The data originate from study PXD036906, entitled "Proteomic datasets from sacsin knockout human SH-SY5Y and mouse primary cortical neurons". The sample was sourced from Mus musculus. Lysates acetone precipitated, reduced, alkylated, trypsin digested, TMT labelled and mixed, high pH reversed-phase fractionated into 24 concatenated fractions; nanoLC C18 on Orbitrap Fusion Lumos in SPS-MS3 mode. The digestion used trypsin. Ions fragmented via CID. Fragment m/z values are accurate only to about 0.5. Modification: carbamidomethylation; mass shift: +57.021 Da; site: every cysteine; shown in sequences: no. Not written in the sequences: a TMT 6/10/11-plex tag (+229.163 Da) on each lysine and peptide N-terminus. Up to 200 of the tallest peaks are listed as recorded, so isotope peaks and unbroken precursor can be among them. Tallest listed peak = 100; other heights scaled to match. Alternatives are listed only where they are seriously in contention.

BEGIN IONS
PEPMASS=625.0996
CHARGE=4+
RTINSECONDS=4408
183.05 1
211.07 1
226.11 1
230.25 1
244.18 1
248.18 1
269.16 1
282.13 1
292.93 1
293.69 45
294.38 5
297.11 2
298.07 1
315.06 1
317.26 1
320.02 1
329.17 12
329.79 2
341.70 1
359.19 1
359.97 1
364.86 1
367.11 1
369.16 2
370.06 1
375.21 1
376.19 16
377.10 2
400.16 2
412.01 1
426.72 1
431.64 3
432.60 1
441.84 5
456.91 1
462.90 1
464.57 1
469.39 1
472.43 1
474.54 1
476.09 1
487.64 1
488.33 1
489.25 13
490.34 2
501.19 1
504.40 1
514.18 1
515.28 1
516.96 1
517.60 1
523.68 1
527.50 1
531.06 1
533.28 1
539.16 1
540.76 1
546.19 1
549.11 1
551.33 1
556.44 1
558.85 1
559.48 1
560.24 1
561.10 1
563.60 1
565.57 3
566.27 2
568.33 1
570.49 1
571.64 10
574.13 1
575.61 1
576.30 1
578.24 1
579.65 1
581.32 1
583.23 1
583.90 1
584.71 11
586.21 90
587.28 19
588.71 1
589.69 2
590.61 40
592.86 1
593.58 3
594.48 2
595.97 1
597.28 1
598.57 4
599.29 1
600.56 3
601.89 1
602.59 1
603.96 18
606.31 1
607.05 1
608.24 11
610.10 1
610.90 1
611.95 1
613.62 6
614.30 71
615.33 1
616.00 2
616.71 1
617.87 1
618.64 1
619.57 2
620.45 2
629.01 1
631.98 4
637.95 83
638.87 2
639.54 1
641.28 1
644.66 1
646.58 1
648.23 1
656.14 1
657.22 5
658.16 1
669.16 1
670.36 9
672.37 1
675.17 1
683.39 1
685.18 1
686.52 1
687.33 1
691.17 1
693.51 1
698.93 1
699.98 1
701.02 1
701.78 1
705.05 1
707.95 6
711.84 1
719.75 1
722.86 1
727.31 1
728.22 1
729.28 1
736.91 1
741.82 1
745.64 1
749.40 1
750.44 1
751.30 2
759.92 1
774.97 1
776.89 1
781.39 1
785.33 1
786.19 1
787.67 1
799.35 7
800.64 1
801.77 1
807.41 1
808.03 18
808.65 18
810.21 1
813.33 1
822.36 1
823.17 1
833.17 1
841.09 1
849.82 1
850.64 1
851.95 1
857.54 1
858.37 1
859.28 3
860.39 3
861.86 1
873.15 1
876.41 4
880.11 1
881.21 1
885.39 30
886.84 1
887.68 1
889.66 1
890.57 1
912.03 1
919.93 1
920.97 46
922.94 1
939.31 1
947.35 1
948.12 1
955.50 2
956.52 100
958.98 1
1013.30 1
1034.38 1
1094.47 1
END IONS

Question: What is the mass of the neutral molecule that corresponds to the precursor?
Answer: 2496.369 Da = 4 × (m/z − 1.00728).

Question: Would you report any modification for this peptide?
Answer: No reportable modification.

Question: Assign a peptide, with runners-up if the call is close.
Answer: KPDQTLDEDDPGAAPLK [secure, 99%]

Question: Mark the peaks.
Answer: y3^2 at 293.69, y4^2 at 329.17, y1 at 376.19, y1 13C at 377.10, y7^2 at 441.84, y2 at 489.25, y2 13C at 490.34, b6^2 at 571.64, y3 at 586.21, y4 at 657.22, y4 13C at 658.16, b3 at 799.35, b10^2 at 808.65, b12-H2O^2 at 876.41, b12^2 at 885.39, b13^2 at 920.97, b14^2 at 956.52

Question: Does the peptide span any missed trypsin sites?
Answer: There are none.

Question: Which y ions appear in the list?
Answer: y1, y2, y3, y4 and y7.

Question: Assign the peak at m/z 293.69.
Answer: Peak m/z 293.69 -> y3^2: the last 3 residues (PLK), charge 2+.